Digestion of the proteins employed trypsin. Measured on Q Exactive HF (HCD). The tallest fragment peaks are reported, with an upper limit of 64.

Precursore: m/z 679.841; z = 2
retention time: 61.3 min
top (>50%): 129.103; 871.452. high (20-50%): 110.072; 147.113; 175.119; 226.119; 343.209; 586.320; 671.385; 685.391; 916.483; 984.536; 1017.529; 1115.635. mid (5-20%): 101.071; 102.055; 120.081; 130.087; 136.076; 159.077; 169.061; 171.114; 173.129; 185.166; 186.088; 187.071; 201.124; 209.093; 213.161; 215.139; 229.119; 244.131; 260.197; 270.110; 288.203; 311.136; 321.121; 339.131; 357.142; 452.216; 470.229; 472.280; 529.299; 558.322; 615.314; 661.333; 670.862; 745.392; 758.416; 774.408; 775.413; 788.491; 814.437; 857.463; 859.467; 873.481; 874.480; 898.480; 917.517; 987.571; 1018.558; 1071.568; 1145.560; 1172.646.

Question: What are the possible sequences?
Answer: EGTSLGEVGGPDLK (99%)

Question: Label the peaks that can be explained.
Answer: y1 147.113 | y2 260.197 | y4 472.280 | y5 529.299 | y6 586.320 | y7 685.391 | y8 814.437 | y9 871.452 | y10 984.536 | y11 1071.568 | b2 187.071 | y1-H2O 129.103 | y1-NH3 130.087 | b2-H2O 169.061 | b3-H2O 270.110 | b4-H2O 357.142 | b5-H2O 470.229 | a1 102.055 | a2 159.077

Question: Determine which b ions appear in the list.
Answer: b2.